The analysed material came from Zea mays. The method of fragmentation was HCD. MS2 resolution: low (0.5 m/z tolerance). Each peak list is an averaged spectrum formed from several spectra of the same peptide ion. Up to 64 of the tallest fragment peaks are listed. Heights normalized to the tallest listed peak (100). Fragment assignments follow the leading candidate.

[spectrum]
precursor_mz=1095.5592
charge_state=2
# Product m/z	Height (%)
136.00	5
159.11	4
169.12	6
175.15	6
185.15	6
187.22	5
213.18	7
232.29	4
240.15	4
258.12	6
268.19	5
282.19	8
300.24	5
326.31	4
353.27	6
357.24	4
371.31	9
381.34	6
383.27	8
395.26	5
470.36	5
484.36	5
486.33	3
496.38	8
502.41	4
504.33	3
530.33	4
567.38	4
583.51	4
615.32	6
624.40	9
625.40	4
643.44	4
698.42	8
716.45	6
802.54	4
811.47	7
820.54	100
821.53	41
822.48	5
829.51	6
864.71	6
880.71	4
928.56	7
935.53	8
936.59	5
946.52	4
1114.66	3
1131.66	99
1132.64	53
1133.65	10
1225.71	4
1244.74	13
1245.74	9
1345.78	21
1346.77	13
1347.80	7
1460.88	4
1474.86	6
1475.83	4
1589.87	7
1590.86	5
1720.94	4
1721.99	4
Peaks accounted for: 175.15 (y1), 232.29 (y2), 395.26 (y3), 496.38 (y4), 567.38 (y5), 624.40 (y6), 820.54 (y8), 935.53 (y9), 1131.66 (y11), 1244.74 (y12), 1345.78 (y13), 1474.86 (y14), 1589.87 (y15), 1720.94 (y16), 213.18 (b2), 300.24 (b3), 470.36 (b5), 716.45 (b7), 946.52 (b9), 802.54 (y8-H2O), 1114.66 (y11-NH3), 282.19 (b3-H2O), 381.34 (b4-H2O), 583.51 (b6-H2O), 698.42 (b7-H2O), 928.56 (b9-H2O), 185.15 (a2), 371.31 (a4), 625.40 (y6 iso1), 821.53 (y8 iso1), 936.59 (y9 iso1), 1132.64 (y11 iso1), 1245.74 (y12 iso1), 1346.77 (y13 iso1), 1475.83 (y14 iso1), 1590.86 (y15 iso1), 1721.99 (y16 iso1)
Assignment: LVSVAMDETLPVDPVGATYGR [99%]
Explained intensity: 79%
Backbone bonds with an ion: 16 of 20
Order not fixed by the main ion series: L1-V2, V4-A5, P11-V12, P14-V15